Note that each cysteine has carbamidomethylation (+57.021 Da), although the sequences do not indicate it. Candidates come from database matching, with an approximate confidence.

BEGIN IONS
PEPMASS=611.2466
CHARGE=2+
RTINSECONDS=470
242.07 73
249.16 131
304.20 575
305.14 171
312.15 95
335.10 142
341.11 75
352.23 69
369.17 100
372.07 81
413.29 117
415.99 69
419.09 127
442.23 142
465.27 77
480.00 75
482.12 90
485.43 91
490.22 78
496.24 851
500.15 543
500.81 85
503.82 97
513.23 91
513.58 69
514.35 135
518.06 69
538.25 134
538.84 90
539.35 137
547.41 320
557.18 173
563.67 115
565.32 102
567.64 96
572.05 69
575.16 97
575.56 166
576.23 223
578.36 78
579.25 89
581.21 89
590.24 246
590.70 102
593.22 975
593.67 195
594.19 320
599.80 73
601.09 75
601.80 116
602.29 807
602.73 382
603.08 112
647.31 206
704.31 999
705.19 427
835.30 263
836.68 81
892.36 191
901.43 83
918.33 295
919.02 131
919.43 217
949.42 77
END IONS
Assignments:
  304.20 y2
  312.15 b5-H2O
  369.17 b6-H2O
  419.09 y3
  490.22 a7
  500.15 b7-H2O
  503.82 y11^2+
  547.41 y12^2+
  557.18 b8-H2O
  575.16 b8
  590.24 y5
  602.29 precursor-H2O^2+
  647.31 y6
  704.31 y7
  705.19 y7 13C
  835.30 y8
  892.36 y9
  918.33 b12
  949.42 y10
Suggested sequence: AGSGGGMGGGNDER (0.99)
Modified residues: none | Formula: C44H72N18O21S | Calculated mass: 1220.4840 Da | Precursor mass error: -4.4 ppm | Share of listed intensity explained: 45% | Bonds covered: 10 of 13 | Protein match: AAA+ ATPase domain-containing protein (AB1Y20_006266, A0AB34J1D8) | Location: 309-322 | Observed mass: 1220.479 Da | Residues the ladder does not order: A1-G2, G10-N11, E13-R14

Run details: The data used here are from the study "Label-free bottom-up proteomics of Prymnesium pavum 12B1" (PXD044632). The sample derives from Prymnesium parvum. Sample conditions: strain: 12B1; material: lyophilized cell pellet; extract: tryptic peptides (urea/SDS lysate). enzyme=trypsin. The fragmentation method was CID, and the measurements were made on Orbitrap Fusion. MS2 resolution: low (0.5 m/z tolerance).